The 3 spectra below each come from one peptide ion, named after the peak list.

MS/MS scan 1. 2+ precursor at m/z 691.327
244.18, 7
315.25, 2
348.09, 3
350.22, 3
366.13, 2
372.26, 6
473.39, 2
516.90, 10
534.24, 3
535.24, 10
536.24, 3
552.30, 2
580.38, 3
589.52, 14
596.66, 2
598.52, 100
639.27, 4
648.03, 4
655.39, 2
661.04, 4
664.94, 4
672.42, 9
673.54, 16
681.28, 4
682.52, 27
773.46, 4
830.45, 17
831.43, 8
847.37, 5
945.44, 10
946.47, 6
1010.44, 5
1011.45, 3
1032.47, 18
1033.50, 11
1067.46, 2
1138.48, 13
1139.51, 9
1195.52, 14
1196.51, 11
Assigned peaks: {"y11++": 598.52, "precursor-H2O++": 682.52, "y10": 1032.47, "y11-H2O++": 589.52, "y11": 1195.52, "b11": 1138.48, "y10 isotope": 1033.50, "y11 isotope": 1196.51, "y10++": 516.90, "y9": 945.44, "y5": 535.24, "y6": 672.42, "b11 isotope": 1139.51, "y2": 244.18, "y4": 372.26, "y9 isotope": 946.47, "b8": 847.37, "b9": 1010.44, "y12++": 648.03, "b9 isotope": 1011.45, "b3": 350.22, "y5 isotope": 536.24, "b10++": 534.24, "b10": 1067.46, "y6-NH3": 655.39, "y3": 315.25, "y9++": 473.39}
Rank 1: SVYSTGDHYGAPK
Conf.: 99%
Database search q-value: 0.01
Measured neutral mass: 1380.639 Da
Peptide ends: one end was not made by the enzyme

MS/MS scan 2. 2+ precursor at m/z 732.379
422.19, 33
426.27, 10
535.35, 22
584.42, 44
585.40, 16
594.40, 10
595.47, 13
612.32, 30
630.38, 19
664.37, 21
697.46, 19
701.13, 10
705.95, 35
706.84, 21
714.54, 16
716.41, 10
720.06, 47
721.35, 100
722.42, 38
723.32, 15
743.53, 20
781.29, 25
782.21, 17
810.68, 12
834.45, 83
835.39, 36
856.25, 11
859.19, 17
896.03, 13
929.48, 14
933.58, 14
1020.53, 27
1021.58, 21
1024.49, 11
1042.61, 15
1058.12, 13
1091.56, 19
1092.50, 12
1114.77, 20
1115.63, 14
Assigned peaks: {"y7": 721.35, "y8": 834.45, "y7 isotope": 722.42, "y8 isotope": 835.39, "y4": 422.19, "b7-H2O": 612.32, "y10": 1020.53, "y5": 535.35, "y6": 664.37, "y10 isotope": 1021.58, "b8": 743.53, "y11": 1091.56, "b7": 630.38, "b11": 1042.61, "y9": 933.58, "b10": 929.48, "y11 isotope": 1092.50, "b11-H2O": 1024.49, "b5-H2O": 426.27}
Rank 1: GESVASVIGELMGKS
Conf.: 99%
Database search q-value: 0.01
Measured neutral mass: 1462.743 Da
Peptide ends: one end was not made by the enzyme

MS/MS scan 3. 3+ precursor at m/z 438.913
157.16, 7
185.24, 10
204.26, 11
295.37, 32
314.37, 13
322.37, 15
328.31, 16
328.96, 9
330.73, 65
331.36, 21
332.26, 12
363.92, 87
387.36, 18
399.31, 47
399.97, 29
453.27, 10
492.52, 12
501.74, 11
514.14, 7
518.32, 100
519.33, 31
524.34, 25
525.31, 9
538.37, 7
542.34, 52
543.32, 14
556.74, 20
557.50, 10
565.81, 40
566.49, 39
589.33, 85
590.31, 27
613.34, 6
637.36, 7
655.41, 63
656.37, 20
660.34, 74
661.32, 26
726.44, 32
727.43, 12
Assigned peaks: {"y4": 518.32, "b8++": 363.92, "y5": 589.33, "y6": 660.34, "y6++": 330.73, "b7": 655.41, "b6": 542.34, "b9++": 399.31, "y11++": 565.81, "y5++": 295.37, "b8": 726.44, "y4 isotope": 519.33, "y5 isotope": 590.31, "y6 isotope": 661.32, "b6-H2O": 524.34, "b11++ or y11-H2O++": 556.74, "b7 isotope": 656.37, "y7++": 387.36, "b7++": 328.31, "b6 isotope": 543.32, "b10++": 492.52, "y3": 332.26, "b8 isotope": 727.43, "y2": 204.26, "y10++": 501.74, "b2": 185.24, "b5-H2O": 453.27, "b6-H2O isotope": 525.31, "b7-H2O": 637.36, "a2": 157.16, "y12-H2O++": 613.34}
Rank 1: ALQASAIAAWQGK
Conf.: 99%
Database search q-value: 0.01
Measured neutral mass: 1313.717 Da

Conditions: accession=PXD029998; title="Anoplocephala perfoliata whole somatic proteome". Worms homogenised in phosphate buffer with Triton X-100 and protease inhibitors; 100,000 g soluble fraction, TCA/acetone precipitated, 12.5% 1D SDS-PAGE, Coomassie, 10 bands per lane, in-gel trypsin digestion; UltiMate 3000 nanoLC with Orbitrap Fusion MS/MS. Experimental condition: organism: Anoplocephala perfoliata; material: whole adult worms, somatic protein; extract: soluble cytosolic protein (100,000 g supernatant). Digest: trypsin. The peptides were measured on Orbitrap Fusion. Low-resolution MS/MS; allow 0.5 m/z on fragment masses.